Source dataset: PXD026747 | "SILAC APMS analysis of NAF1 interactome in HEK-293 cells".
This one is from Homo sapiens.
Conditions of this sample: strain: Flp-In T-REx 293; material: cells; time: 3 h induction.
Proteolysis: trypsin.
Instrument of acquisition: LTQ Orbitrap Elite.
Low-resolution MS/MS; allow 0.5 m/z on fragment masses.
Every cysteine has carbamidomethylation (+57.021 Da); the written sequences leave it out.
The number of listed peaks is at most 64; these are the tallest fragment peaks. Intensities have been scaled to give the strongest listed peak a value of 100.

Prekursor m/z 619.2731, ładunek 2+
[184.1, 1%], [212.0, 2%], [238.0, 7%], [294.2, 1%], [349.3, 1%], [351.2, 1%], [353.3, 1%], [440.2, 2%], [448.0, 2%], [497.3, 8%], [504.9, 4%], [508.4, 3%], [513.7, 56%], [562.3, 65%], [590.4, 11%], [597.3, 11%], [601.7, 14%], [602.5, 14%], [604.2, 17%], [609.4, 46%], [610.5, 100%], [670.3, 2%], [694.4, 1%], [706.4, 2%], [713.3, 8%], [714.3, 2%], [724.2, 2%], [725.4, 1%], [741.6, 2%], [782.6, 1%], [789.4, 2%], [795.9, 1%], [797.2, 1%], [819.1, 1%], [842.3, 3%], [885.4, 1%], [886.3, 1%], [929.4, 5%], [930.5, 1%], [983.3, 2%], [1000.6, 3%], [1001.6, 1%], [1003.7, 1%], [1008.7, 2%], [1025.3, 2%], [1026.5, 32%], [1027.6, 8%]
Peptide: NPPSESEGSDGR(+6), 99%
Mods: a heavy SILAC label on R12
Theoretical neutral mass: 1236.5314 Da
Mass error: +0.2 ppm
Intensity explained: 66%
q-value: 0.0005
Source protein: Phosphatidylinositol 5-phosphate 4-kinase type-2 gamma (PIP4K2C, Q8TBX8)
Residues: 129-140
Species: Homo sapiens
Order not fixed by the main ion series: E5-E7, G8-D10, G11-R12
Annotation:
[184.1, 1%] (?), [212.0, 2%] (?), [238.0, 7%] (y2), [294.2, 1%] (?), [349.3, 1%] (?), [351.2, 1%] (?), [353.3, 1%] (?), [440.2, 2%] (?), [448.0, 2%] (?), [497.3, 8%] (y5), [504.9, 4%] (y10-18^2), [508.4, 3%] (b5-17), [513.7, 56%] (y10^2), [562.3, 65%] (y11^2), [590.4, 11%] (?), [597.3, 11%] (?), [601.7, 14%] (?), [602.5, 14%] (?), [604.2, 17%] (?), [609.4, 46%] (?), [610.5, 100%] (parent-18^2), [670.3, 2%] (?), [694.4, 1%] (?), [706.4, 2%] (?), [713.3, 8%] (?), [714.3, 2%] (?), [724.2, 2%] (?), [725.4, 1%] (?), [741.6, 2%] (b7), [782.6, 1%] (?), [789.4, 2%] (?), [795.9, 1%] (?), [797.2, 1%] (?), [819.1, 1%] (?), [842.3, 3%] (y8), [885.4, 1%] (?), [886.3, 1%] (?), [929.4, 5%] (y9), [930.5, 1%] (y9 13C), [983.3, 2%] (?), [1000.6, 3%] (b10), [1001.6, 1%] (b10 13C), [1003.7, 1%] (?), [1008.7, 2%] (y10-18), [1025.3, 2%] (?), [1026.5, 32%] (y10), [1027.6, 8%] (y10 13C)